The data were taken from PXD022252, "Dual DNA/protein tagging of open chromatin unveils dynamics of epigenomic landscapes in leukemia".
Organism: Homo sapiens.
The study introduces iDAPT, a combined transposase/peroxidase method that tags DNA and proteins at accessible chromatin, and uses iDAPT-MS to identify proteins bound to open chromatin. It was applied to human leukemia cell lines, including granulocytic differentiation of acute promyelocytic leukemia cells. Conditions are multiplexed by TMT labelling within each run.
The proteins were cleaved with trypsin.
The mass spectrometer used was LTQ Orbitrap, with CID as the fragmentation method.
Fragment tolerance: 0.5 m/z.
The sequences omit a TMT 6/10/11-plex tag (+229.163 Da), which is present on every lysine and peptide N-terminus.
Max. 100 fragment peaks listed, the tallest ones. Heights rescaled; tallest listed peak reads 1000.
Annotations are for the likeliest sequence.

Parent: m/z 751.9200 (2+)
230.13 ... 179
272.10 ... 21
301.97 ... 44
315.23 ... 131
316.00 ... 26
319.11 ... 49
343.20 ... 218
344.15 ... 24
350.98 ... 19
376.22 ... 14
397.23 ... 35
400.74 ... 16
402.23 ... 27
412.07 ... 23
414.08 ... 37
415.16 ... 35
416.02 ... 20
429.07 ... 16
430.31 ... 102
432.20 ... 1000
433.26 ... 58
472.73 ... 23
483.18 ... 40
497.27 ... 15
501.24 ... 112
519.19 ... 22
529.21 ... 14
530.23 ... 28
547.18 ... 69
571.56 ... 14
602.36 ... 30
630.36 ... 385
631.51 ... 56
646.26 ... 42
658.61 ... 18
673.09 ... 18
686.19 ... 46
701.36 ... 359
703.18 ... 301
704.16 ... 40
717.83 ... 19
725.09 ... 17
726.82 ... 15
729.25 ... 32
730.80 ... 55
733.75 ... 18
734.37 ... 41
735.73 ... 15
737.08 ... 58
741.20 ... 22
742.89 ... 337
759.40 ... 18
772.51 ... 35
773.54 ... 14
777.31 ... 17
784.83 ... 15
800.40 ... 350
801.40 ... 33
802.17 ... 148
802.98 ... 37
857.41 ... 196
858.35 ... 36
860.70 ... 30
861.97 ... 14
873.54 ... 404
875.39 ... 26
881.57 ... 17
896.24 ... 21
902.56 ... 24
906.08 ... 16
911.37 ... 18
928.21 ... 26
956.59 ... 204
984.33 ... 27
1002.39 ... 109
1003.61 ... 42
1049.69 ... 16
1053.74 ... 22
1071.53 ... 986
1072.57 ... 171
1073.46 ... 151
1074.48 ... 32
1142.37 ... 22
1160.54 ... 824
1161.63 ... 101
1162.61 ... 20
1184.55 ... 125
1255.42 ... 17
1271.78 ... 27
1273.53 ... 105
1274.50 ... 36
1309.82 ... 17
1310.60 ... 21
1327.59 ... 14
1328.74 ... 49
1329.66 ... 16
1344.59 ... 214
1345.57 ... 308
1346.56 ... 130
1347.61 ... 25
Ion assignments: 315.23 [a1], 319.11 [y3], 343.20 [b1], 402.23 [a2], 430.31 [b2], 432.20 [y4], 433.26 [y4 13C], 483.18 [b3-H2O], 501.24 [b3], 530.23 [y5-NH3], 547.18 [y5], 602.36 [a4], 630.36 [b4], 631.51 [b4 13C], 646.26 [y6], 701.36 [b5], 703.18 [y7], 704.16 [y7 13C], 742.89 [precursor-H2O 2+], 772.51 [a6], 800.40 [b6], 801.40 [b6 13C], 857.41 [b7], 858.35 [b7 13C], 873.54 [y9], 956.59 [b8], 1002.39 [y10], 1071.53 [b9], 1072.57 [b9 13C], 1073.46 [y11], 1074.48 [y11 13C], 1160.54 [y12], 1161.63 [y12 13C], 1184.55 [b10], 1271.78 [b11], 1310.60 [b12-H2O], 1328.74 [b12], 1329.66 [b12 13C]
Potential peptides:
- ISAEAVGVDISGR	firm, 99%
Modifications: only the fixed ones
Mass error: -3.2 ppm
Bond coverage: 12 of 12
Species: Homo sapiens
Precursor neutral mass: 1501.825 Da
Order taken from the database: none